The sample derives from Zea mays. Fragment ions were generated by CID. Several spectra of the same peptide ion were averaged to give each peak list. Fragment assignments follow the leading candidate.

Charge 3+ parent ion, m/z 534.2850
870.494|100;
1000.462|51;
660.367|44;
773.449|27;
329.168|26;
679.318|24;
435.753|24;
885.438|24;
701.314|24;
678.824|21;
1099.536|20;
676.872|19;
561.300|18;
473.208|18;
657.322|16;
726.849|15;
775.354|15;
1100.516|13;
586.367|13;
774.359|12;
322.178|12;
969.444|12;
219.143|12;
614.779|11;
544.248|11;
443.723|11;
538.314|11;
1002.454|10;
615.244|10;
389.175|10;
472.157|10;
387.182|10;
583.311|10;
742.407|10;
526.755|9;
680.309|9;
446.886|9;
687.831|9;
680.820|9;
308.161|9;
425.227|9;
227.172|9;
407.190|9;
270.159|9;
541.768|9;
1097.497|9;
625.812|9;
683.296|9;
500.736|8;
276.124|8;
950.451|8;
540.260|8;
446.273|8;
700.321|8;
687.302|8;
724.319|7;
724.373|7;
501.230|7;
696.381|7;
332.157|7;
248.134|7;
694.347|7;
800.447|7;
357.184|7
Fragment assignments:
407.190  y3
544.248  y4
329.168  y5^2+
885.438  y7
1000.462  y8
500.736  y8^2+
1099.536  y9
687.831  y11^2+
227.172  b2
389.175  y3-H2O
678.824  y11-H2O^2+
679.318  y11-NH3^2+
501.230  y8^2+ 13C
Match: LLQFVDIDLHEMK
Assignment confidence: near certain
Molecular formula: C73H117N17O21S
Matched intensity: 25%
Cleavages seen: 7 of 12
Order not fixed by the main ion series: Q3-F4, I7-D8, E11-K13